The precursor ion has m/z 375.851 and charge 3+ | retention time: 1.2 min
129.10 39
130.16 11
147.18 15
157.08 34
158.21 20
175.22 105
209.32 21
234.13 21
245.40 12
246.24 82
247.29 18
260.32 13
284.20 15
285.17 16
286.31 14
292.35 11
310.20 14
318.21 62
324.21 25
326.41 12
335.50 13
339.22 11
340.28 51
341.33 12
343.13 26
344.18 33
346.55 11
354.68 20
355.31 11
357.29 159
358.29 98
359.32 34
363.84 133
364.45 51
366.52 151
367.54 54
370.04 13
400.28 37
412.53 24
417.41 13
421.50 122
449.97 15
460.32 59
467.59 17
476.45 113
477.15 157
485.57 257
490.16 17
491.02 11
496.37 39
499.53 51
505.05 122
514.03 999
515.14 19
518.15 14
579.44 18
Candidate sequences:
- VGQDGHDRGGK | near certain
Modifications: none
Molecular formula: C44H72N18O17
Cleavages seen: 5 of 10
Neutral mass: 1124.531 Da
Stretches of unproven order: G5-D7, R8-K11
Interpreted peaks: 514.03 (y10^2+), 485.57 (y9^2+), 363.84 (y7^2+), 421.50 (y8^2+), 476.45 (y9-H2O^2+), 157.08 (b2), 209.32 (y4^2+)

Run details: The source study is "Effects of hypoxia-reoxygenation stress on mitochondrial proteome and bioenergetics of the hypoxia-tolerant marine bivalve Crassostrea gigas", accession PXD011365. Source organism: Magallana gigas. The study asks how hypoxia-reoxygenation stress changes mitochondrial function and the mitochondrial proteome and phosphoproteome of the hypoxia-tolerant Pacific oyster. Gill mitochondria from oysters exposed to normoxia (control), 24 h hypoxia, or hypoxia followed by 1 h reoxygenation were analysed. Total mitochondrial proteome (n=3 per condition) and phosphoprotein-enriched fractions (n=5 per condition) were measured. Recorded for this sample: material: gill mitochondria. Digest: trypsin. The spectra were recorded with CID fragmentation. Fragments were measured at unit resolution, so match them within 0.5 m/z.